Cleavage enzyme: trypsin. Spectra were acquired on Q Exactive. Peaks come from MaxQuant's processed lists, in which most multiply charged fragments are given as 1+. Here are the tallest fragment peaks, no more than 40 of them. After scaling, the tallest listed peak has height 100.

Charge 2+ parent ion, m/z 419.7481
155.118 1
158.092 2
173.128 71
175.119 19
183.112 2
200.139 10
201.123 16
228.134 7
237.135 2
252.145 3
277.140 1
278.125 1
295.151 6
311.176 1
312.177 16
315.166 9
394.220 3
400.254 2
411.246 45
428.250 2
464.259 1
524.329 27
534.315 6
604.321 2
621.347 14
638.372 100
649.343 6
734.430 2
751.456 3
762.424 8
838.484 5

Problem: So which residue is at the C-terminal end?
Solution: Residue: arginine (R).

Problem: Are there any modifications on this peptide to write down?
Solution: No, nothing to report.

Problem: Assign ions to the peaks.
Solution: 158.092 is y1-NH3; 173.128 is a2; 175.119 is y1; 183.112 is b2-H2O; 200.139 is int(LN-CO); 201.123 is b2; 228.134 is int(LN); 237.135 is int(VH); 295.151 is y2-NH3; 311.176 is y5-NH3 2+; 312.177 is y2; 315.166 is b3; 394.220 is y3-NH3; 400.254 is a4; 411.246 is y3; 428.250 is b4; 464.259 is int(NIVH); 524.329 is y4; 621.347 is y5-NH3; 638.372 is y5; 734.430 is y6-NH3; 751.456 is y6; 838.484 is prec

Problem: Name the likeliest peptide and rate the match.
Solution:
  SLNIVHR, probability 0.99